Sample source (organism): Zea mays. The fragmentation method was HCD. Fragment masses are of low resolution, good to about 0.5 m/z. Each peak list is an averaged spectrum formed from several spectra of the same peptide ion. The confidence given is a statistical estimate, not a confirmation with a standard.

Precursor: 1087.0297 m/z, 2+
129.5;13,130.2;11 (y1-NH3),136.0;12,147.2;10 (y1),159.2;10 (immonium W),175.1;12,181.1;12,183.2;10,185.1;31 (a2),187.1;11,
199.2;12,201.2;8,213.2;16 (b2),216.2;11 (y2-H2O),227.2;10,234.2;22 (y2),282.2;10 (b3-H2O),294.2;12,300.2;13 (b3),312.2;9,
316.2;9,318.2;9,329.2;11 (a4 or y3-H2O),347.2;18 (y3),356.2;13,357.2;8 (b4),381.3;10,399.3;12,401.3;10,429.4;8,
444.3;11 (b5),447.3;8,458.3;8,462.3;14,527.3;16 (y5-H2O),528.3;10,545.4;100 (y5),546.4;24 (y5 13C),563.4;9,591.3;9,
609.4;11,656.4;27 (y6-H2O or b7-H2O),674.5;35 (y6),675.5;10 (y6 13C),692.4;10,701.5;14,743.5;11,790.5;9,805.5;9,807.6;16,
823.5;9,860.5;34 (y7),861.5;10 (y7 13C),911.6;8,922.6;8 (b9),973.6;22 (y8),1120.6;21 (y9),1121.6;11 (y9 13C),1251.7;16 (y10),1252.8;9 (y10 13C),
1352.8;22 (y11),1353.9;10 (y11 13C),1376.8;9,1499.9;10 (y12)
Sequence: LVSGSDDFTMFLWEPTISK (confidence 0.99)
Modified residues: none; Bond coverage: 15 of 18; Order taken from the database: L1-V2, P15-T16